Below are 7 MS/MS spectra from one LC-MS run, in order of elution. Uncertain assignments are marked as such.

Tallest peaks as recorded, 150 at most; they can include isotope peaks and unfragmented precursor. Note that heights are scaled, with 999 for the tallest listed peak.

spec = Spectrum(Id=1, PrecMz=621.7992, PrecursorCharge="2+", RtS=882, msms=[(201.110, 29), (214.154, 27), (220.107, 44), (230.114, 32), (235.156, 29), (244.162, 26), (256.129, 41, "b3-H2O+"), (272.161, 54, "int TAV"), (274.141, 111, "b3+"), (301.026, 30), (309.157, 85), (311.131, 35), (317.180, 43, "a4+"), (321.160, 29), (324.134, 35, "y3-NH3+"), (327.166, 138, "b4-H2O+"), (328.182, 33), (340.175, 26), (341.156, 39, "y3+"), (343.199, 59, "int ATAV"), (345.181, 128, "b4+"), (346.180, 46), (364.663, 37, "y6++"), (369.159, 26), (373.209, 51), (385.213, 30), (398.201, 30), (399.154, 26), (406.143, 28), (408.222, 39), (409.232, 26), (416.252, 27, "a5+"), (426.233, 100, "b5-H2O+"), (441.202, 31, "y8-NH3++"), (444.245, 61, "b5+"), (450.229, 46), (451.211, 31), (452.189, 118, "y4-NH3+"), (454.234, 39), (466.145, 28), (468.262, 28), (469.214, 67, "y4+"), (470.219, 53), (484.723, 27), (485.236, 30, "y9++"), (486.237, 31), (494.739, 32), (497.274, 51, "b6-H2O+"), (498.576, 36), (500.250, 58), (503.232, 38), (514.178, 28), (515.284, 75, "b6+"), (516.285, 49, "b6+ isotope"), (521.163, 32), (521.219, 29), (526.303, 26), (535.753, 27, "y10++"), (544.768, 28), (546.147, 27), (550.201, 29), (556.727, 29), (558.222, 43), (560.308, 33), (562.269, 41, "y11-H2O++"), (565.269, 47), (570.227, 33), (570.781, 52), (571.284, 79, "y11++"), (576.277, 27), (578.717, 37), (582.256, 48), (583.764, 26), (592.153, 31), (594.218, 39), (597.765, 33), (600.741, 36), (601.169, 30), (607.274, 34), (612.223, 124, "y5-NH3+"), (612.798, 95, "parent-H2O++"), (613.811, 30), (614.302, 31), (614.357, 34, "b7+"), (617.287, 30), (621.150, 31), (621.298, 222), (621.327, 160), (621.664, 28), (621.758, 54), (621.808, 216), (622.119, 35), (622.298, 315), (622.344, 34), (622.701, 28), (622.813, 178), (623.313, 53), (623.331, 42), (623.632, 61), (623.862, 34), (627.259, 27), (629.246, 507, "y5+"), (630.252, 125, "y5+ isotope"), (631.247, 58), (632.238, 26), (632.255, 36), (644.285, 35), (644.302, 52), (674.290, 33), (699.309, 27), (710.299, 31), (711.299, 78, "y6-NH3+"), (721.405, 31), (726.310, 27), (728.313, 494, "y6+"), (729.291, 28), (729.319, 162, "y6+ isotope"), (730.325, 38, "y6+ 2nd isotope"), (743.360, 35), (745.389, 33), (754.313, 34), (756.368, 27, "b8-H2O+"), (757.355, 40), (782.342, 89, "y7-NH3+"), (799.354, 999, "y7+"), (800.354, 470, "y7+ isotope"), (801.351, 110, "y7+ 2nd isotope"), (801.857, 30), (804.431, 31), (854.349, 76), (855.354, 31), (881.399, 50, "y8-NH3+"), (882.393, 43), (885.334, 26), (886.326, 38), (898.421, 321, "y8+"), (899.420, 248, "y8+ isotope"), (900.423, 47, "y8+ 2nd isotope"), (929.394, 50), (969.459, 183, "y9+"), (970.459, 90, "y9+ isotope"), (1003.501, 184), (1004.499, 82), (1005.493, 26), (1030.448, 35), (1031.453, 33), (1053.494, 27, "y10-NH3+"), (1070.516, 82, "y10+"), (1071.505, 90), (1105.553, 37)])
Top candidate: TATAVAVC[+57.0215]QQGH [firm, 99%]
Formula: C50H83N17O18S | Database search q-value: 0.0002 | Precursor neutral mass: 1241.584 Da

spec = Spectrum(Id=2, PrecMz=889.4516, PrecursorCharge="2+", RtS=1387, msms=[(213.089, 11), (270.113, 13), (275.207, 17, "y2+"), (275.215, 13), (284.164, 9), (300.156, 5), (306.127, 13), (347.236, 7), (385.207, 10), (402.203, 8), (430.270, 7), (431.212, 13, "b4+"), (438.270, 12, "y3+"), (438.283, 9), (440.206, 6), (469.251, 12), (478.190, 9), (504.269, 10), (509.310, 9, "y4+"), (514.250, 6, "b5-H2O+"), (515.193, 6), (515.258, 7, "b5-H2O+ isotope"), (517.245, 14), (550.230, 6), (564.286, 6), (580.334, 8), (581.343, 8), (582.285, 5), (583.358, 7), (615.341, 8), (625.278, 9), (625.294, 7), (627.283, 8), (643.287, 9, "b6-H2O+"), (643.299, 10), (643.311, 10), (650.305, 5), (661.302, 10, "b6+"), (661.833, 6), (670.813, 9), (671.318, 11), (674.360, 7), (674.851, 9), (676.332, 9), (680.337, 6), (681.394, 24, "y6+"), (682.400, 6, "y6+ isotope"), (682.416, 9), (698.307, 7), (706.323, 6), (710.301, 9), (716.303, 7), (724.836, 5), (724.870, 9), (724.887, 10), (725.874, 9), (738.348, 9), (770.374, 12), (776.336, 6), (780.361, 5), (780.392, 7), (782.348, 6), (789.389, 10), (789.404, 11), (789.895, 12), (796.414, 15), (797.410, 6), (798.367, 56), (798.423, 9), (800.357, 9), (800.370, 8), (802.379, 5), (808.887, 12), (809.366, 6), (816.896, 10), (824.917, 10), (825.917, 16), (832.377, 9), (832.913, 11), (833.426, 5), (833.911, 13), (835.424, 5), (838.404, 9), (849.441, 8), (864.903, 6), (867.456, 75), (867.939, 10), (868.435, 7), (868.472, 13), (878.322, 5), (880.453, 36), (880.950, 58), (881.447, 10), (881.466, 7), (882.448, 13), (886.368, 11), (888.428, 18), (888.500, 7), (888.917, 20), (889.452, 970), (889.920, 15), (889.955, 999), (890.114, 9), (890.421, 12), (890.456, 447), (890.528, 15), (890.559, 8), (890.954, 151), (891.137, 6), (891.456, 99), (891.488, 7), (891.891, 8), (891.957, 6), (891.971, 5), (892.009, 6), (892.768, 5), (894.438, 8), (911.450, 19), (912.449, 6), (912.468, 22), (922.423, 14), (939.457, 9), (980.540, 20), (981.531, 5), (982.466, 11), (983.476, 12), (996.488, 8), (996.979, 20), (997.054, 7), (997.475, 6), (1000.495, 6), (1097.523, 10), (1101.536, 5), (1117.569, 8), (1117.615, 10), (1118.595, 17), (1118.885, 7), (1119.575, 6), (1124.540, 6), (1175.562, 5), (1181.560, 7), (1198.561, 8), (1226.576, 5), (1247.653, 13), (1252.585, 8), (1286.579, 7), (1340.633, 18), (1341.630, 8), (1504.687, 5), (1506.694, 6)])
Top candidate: ISETTEQFTGTAAYKK selected as M+3 [fair, 80%] or something unlisted [speculative, 20%]
Precursor neutral mass: 1776.889 Da (M+3 peak)

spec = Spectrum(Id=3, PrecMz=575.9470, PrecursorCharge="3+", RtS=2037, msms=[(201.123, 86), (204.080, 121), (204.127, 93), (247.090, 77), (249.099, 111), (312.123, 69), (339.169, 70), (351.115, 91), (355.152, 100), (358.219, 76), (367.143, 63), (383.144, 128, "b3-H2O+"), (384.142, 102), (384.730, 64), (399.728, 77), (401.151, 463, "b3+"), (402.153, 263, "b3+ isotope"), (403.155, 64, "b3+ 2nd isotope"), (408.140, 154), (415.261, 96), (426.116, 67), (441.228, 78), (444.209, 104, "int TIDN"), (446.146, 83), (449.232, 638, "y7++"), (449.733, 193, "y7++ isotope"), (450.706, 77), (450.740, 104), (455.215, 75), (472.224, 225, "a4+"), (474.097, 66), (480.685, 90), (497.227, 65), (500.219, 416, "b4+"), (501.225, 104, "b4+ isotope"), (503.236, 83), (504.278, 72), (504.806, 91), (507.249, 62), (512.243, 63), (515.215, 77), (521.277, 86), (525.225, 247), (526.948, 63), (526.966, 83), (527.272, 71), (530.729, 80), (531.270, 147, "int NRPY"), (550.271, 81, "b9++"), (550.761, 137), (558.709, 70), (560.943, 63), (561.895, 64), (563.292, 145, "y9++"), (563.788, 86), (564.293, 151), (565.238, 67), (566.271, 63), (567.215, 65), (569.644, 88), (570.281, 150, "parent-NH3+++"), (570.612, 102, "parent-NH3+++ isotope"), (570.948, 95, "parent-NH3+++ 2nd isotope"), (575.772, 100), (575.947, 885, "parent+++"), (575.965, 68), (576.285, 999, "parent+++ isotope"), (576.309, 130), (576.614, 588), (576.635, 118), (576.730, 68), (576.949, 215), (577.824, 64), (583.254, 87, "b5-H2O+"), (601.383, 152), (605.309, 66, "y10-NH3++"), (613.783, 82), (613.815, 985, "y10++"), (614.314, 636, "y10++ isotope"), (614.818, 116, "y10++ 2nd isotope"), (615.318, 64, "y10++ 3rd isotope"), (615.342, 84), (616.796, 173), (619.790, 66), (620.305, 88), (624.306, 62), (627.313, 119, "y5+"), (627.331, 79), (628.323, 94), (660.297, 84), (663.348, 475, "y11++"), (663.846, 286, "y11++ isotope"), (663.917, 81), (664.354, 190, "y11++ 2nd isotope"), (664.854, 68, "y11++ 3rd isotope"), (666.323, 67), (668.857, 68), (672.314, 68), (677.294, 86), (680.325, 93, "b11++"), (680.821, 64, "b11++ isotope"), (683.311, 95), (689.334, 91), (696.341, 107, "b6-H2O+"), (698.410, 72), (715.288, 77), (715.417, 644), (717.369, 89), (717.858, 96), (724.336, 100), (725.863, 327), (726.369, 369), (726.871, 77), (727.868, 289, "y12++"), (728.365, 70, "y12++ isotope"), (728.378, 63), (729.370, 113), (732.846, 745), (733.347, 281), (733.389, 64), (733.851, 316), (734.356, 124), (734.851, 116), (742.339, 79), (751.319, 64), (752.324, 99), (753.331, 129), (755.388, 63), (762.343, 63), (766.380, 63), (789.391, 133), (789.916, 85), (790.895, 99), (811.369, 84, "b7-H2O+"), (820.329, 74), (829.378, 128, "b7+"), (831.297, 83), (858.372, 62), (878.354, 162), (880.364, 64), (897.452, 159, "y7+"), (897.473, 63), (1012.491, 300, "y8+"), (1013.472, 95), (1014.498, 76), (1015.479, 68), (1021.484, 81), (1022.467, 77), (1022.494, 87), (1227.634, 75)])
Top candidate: C[+39.9949]KEVTIDNRPYYGK [fair, 75%] or something unlisted [speculative, 25%]
Precursor neutral mass: 1724.819 Da

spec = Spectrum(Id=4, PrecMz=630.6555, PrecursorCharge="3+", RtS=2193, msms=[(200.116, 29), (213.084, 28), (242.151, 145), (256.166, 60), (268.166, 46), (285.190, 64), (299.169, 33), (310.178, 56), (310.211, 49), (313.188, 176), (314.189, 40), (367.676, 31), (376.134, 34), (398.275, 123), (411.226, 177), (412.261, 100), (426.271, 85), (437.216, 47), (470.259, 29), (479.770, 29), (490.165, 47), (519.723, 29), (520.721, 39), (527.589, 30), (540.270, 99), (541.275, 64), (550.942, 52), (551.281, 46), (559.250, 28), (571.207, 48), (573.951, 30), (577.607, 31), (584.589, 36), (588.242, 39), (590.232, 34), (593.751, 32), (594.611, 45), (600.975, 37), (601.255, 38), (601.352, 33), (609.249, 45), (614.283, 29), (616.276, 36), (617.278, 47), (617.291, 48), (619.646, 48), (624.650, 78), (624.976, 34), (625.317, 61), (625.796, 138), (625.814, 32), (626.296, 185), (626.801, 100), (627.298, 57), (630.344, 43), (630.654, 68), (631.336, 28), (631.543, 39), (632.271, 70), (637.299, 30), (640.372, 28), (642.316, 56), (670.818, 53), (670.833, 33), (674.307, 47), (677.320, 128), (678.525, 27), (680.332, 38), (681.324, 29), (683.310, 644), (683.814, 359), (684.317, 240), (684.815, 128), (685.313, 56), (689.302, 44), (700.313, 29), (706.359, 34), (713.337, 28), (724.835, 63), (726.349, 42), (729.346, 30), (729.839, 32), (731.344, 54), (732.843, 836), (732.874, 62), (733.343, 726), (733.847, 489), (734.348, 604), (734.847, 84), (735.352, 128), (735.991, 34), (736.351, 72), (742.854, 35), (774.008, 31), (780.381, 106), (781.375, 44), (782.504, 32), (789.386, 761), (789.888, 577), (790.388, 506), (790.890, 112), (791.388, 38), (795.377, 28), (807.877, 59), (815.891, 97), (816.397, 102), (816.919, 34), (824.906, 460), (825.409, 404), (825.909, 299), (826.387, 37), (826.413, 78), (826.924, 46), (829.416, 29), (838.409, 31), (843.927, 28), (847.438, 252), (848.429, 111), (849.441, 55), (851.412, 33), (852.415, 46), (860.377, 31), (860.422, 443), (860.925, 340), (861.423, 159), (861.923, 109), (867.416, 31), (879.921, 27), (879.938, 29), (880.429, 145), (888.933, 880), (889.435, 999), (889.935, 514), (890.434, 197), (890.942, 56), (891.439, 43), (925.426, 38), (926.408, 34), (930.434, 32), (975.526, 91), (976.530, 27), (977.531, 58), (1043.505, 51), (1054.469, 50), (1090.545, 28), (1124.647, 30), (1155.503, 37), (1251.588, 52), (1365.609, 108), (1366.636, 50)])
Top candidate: none found
Precursor neutral mass: 1888.945 Da

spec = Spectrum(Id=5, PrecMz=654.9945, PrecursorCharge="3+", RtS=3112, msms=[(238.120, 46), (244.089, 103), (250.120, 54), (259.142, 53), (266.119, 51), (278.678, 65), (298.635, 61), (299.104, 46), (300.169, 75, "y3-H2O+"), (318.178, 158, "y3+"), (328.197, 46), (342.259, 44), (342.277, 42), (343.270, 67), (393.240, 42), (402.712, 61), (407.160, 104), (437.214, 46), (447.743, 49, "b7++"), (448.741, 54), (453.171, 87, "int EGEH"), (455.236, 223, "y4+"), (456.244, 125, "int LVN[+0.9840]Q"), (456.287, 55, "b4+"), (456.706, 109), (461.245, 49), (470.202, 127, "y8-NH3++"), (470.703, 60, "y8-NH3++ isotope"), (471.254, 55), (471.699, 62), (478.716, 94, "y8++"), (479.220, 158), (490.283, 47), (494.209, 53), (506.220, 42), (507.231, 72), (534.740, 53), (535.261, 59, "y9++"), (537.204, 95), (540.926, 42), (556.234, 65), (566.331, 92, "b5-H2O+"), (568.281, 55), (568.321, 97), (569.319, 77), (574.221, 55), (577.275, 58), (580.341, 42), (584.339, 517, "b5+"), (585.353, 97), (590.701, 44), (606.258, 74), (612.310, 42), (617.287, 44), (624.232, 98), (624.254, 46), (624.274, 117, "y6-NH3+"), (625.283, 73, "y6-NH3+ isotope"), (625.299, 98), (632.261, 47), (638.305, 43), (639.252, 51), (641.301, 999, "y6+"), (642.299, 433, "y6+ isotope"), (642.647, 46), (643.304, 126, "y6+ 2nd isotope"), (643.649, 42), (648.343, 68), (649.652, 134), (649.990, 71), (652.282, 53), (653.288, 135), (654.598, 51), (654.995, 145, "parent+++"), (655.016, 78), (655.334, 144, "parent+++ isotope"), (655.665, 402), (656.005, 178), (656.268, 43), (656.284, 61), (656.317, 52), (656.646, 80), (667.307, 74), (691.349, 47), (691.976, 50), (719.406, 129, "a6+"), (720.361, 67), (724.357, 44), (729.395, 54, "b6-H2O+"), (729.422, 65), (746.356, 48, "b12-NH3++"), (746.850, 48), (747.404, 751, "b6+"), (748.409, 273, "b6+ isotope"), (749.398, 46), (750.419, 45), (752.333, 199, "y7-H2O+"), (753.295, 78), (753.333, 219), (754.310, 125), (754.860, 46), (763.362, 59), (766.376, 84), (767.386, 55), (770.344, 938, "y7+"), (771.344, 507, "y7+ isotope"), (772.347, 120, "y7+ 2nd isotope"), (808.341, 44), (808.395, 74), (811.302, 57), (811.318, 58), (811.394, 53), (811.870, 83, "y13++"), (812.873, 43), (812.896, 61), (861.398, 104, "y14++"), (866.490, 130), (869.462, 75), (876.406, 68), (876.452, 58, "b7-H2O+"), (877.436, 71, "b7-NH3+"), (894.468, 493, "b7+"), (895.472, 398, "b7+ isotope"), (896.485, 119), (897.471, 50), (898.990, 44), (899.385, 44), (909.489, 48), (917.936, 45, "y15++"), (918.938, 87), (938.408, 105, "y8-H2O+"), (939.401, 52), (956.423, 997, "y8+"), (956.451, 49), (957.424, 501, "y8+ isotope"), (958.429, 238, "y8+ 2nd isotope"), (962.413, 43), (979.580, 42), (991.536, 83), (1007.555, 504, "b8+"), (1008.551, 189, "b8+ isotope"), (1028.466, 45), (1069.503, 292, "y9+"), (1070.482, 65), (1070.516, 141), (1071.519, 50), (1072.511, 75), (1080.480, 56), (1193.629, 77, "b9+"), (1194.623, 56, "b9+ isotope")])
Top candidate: KLVN[+0.9840]QYFLWEGEHNGK [fair, 75%] or KLVNQ[+0.9840]YFLWEGEHNGK [speculative, 20%]
Positional isomers that this scan does not fully resolve.
Precursor neutral mass: 1961.962 Da

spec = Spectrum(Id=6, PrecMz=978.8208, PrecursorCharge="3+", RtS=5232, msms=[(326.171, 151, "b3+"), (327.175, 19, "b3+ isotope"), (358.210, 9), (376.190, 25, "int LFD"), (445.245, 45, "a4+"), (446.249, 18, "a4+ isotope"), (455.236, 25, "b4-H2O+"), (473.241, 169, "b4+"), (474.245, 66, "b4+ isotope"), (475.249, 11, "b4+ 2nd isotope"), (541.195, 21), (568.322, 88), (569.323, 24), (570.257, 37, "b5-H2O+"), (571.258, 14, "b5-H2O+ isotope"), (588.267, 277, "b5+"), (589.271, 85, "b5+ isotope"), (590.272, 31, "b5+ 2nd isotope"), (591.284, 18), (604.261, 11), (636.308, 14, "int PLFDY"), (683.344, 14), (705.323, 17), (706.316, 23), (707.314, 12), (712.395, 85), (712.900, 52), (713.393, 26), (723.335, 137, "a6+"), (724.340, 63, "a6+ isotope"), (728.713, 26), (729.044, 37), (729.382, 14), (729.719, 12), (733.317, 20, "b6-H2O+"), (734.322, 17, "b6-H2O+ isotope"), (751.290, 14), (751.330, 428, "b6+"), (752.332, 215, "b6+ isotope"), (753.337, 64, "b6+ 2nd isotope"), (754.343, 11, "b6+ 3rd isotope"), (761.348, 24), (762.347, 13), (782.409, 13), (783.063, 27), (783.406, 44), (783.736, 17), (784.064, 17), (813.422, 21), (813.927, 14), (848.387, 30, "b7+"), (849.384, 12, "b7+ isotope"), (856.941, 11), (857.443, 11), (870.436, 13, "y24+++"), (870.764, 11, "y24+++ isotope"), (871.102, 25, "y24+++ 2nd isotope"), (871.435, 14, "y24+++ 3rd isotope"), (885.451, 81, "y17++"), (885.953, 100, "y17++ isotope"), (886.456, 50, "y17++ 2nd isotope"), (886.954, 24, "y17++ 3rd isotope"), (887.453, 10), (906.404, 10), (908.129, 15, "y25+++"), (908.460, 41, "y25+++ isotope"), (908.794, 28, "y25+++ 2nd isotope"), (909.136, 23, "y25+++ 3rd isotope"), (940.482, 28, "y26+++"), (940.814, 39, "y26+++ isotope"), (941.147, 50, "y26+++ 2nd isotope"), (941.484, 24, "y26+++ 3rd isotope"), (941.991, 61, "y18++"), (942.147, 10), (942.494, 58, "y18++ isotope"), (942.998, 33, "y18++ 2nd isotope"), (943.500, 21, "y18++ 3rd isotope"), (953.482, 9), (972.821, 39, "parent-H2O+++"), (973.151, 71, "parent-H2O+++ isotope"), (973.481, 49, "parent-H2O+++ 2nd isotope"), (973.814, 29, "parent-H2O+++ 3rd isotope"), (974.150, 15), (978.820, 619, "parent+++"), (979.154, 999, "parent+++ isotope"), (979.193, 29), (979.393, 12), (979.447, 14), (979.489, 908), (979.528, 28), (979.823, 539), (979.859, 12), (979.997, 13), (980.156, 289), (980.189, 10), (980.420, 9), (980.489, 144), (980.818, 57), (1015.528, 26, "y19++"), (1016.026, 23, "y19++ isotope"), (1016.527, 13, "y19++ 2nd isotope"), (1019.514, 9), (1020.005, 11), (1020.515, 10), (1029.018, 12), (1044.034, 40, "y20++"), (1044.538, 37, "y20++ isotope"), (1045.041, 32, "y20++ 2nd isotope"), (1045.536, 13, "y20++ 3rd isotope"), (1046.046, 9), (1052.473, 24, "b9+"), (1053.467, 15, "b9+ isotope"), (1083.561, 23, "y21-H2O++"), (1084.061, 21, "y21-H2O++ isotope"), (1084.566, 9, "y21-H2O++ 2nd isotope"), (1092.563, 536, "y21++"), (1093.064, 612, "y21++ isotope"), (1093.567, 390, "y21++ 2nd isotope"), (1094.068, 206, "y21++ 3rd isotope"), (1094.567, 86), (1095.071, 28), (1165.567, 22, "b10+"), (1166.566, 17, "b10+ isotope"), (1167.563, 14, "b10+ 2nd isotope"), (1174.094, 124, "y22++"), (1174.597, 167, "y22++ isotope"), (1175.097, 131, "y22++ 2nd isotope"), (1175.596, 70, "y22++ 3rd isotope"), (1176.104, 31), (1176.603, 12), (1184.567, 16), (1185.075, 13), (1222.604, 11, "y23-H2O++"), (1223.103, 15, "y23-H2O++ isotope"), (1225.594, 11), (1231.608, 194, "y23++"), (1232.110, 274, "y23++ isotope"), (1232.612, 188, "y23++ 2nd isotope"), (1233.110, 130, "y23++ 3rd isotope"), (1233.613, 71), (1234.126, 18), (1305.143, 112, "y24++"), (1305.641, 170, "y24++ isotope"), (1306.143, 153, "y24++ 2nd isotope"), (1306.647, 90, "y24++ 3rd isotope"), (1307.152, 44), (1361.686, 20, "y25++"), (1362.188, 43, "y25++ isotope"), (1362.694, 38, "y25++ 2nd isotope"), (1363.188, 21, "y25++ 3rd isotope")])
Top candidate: DPLFDYPGFIASADFRPTIIDIGGGQK with an aluminium ion in place of three protons (+23.958 Da); the site is not settled [tentative, 40%] or something unlisted [tentative, 60%]
Precursor neutral mass: 2933.441 Da

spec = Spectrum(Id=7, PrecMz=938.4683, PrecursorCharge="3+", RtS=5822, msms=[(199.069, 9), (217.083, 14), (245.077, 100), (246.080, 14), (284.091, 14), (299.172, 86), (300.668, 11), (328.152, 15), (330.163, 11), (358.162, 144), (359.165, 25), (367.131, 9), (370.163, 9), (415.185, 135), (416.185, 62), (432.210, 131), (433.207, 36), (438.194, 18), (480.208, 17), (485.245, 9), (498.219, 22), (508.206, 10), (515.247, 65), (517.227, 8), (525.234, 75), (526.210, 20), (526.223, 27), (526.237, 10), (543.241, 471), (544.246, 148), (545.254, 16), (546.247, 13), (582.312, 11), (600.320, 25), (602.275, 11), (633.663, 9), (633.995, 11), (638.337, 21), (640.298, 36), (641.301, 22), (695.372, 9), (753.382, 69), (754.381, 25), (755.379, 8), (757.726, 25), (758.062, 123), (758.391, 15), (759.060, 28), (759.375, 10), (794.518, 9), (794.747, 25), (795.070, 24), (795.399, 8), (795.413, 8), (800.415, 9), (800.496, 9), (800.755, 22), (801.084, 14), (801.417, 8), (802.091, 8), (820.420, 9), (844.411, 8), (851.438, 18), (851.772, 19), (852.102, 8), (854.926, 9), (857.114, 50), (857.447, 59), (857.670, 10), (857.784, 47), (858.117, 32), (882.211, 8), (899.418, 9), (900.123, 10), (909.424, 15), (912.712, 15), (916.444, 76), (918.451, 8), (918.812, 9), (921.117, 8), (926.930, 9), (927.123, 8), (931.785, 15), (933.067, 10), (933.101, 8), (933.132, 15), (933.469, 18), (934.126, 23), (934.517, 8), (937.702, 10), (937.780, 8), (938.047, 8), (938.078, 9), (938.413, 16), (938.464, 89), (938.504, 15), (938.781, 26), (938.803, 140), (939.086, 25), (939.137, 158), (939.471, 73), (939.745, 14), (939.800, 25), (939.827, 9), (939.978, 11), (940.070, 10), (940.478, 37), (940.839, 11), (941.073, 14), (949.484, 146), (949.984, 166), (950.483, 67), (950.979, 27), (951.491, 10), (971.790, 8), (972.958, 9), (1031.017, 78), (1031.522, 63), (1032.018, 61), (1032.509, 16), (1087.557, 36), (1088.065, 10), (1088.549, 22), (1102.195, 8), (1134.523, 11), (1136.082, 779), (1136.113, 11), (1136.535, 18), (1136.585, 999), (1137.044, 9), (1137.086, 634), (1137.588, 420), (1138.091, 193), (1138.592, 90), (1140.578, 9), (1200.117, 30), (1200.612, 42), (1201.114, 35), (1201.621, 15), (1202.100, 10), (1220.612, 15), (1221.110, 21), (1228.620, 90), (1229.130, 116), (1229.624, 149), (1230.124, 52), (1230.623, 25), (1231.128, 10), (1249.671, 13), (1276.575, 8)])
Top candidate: no peptide assigned
Precursor neutral mass: 2812.383 Da

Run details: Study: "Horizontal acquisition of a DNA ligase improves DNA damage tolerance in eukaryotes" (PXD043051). The specimen is from Adineta vaga. Proteins were cut into peptides with trypsin. The spectra were recorded on timsTOF Pro.